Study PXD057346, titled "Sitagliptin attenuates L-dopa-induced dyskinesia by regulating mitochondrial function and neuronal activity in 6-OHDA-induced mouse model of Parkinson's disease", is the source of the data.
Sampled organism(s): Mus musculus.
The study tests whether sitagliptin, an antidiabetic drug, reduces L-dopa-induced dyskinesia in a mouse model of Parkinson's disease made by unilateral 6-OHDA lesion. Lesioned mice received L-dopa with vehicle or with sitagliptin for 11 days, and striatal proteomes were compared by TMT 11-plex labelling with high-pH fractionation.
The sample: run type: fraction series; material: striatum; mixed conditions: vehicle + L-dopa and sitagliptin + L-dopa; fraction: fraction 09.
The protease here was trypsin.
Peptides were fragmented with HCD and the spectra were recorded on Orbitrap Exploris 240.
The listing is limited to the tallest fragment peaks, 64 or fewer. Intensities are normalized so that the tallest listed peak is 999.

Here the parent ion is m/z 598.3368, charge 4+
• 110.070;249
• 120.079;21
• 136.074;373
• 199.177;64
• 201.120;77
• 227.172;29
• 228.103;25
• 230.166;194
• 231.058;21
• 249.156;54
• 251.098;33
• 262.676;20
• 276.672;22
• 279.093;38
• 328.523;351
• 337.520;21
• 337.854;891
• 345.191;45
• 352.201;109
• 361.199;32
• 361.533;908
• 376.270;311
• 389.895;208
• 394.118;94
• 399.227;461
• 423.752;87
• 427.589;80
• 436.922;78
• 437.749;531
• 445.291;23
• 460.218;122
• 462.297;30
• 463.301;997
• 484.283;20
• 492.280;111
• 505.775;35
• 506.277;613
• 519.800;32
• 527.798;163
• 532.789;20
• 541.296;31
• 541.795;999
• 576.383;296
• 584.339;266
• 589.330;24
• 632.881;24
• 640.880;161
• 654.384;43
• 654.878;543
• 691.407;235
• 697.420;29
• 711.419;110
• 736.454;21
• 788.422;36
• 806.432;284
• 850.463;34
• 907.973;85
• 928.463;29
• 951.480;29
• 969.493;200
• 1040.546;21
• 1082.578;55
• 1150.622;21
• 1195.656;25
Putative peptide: [TMT6plex]-DN[Deamidated]GK[TMT6plex]HALIIYDDLSK[TMT6plex], secure, 99%
Mods: a TMT 6/10/11-plex tag on the N-terminus, deamidation on N2, a TMT 6/10/11-plex tag on K4 and a TMT 6/10/11-plex tag on K15
Share of listed intensity explained: 82%
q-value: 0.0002
From protein: ATP synthase F(1) complex subunit alpha, mitochondrial (Atp5f1a, Q03265)
Location: 302-316
Taxon: Mus musculus
Peak identities:
mz,ion
376.270,y1 +K[TMT6plex]
463.301,y2 +S
576.383,y3 +L
691.407,y4 +D
806.432,y5 +D
969.493,y6 +Y
1082.578,y7 +I
1195.656,y8 +I
345.191,b1 +[TMT6plex]-D
460.218,b2 +N[Deamidated]
437.749,b4^2 +GK[TMT6plex]
506.277,b5^2 +H
337.854,b5^3
541.795,b6^2 +A
361.533,b6^3
399.227,b7^3 +L
654.878,b8^2 +I
436.922,b8^3
711.419,b9^2 +I
850.463,b11^2 +YD
907.973,b12^2 +D
445.291,y2-18
788.422,y5-18
951.480,y6-18
532.789,b6-18^2
589.330,b7-18^2
199.177,LI-28 internal
201.120,LS internal
227.172,LI internal
231.058,DD internal
251.098,YD-28 internal
279.093,YD internal
394.118,YDD internal
110.070,immonium H
136.074,immonium Y
230.166,tag ion